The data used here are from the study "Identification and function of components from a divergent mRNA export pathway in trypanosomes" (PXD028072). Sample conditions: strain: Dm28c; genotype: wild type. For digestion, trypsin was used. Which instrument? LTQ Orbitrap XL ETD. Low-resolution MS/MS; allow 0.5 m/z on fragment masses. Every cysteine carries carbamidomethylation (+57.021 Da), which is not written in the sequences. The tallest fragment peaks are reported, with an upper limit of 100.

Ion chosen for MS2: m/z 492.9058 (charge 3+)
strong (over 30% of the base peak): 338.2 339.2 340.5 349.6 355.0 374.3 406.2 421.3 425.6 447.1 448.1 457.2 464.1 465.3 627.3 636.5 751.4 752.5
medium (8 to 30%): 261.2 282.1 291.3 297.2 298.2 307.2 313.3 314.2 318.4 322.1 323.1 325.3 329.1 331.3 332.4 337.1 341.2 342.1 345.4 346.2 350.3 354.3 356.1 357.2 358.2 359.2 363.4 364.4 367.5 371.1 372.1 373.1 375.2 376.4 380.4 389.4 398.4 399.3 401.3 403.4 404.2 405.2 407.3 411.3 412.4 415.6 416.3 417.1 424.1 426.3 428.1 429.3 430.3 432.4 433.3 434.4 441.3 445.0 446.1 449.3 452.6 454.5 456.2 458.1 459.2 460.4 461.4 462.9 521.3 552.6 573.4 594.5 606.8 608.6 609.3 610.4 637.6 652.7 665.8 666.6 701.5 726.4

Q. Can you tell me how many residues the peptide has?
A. Residue count: 12.

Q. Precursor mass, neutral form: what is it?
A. With 1.00728 as the proton mass, (m/z − 1.00728) × 3 = 1475.696 Da.

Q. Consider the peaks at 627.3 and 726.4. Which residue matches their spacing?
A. The interval measures 99.1 and matches valine (V), residue mass 99.1.

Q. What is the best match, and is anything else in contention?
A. M[Oxidation]KYTSVDDFINK - almost certain

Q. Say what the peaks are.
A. y2 = 261.2 | y3 = 374.3 | y3 13C = 375.2 | y6²⁺ = 376.4 | a3 = 411.3 | b7²⁺ = 421.3 | y7²⁺ = 425.6 | y4 = 521.3 | b5 = 627.3 | y5 = 636.5 | y5 13C = 637.6 | b6 = 726.4 | y6 = 751.4 | y6 13C = 752.5

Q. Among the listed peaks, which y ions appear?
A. y2, y3, y4, y5, y6 and y7.

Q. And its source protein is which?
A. Glutamate dehydrogenase (C4B63_57g131, O61083), residues 1 to 12 (not unique: other genes encoding it, 5).

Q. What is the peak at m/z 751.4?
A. m/z 751.4: y6, the last 6 residues (DDFINK), charge 1+.

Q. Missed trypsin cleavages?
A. 1 (after K2).